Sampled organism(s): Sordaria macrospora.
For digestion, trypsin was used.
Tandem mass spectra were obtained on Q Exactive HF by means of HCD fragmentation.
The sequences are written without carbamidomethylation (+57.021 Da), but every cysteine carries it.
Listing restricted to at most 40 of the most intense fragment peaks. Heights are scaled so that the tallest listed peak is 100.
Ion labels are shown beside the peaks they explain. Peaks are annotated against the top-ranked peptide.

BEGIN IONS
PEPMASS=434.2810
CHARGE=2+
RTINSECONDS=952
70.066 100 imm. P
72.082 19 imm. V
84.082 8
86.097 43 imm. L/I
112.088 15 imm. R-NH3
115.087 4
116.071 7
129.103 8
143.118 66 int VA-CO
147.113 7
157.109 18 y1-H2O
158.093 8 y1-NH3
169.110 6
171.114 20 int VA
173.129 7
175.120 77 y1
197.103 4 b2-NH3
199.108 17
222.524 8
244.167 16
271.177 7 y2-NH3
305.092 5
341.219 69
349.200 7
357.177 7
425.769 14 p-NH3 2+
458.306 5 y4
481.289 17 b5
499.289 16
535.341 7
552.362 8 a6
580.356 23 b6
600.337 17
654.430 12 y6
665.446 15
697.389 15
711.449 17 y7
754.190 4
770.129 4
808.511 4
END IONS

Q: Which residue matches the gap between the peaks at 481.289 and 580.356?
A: Delta = 99.067; match: valine (V) (residue mass 99.068).

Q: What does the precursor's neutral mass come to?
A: The neutral mass is 866.547 Da, from (m/z − 1.00728) × 2.

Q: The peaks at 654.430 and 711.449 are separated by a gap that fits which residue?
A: Taking the difference yields 57.019, in agreement with glycine (G), residue mass 57.021.

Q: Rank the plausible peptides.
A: RGPVAVIR
Match confidence: secure

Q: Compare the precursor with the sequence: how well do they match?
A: theoretical_mz=434.2798; error=+2.8 ppm.

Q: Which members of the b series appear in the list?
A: b5 and b6.